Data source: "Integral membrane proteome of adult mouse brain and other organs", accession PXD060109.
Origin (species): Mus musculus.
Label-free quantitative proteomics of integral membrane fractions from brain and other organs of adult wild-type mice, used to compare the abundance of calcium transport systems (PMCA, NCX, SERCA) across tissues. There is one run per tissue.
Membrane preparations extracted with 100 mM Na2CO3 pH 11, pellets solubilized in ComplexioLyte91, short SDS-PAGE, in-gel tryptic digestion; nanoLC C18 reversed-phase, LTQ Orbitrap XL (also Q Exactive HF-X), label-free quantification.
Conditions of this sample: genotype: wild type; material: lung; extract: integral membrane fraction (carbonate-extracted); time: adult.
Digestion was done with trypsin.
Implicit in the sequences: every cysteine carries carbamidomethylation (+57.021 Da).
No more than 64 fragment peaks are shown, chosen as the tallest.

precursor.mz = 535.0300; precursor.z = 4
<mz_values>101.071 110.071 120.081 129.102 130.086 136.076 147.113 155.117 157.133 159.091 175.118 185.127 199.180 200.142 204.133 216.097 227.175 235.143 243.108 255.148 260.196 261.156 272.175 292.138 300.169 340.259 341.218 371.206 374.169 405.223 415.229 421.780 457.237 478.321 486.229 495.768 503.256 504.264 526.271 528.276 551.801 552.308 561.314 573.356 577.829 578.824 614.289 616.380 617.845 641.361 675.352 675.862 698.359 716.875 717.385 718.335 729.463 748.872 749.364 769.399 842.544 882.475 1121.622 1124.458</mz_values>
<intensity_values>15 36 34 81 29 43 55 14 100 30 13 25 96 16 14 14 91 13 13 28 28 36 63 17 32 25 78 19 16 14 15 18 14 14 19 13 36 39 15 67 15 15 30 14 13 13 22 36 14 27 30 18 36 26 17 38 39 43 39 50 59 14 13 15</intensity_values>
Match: KQEAAIM(+15.99)DYNRDIAEIIK
Match confidence: probable
Close rivals: none
Modified residues: oxidation on M7
Precursor error: +1.1 ppm
Intensity explained: 26%
Bonds covered: 8 of 17
Source protein: Laminin subunit gamma-1 (Lamc1, P02468)
Measured neutral mass: 2136.091 Da
Order taken from the database: K1-A4, Y9-I13, A14-I16
Peak annotations:
147.113 → y1
260.196 → y2
573.356 → y5
617.845 → y10(2+)
675.352 → y11(2+)
748.872 → y12(2+)
457.237 → b4
528.276 → b5
641.361 → b6
129.102 → y1-H2O
130.086 → y1-NH3
716.875 → y12-CH4SO(2+)
120.081 → b2-H2O(2+)
101.071 → Imm-Q
136.076 → Imm-Y
Looks chimeric with: ILLLFKPPK [z=2] - b2 227.175, b3 340.259, y3 341.218, y5 616.380, y6 729.463, y7 842.544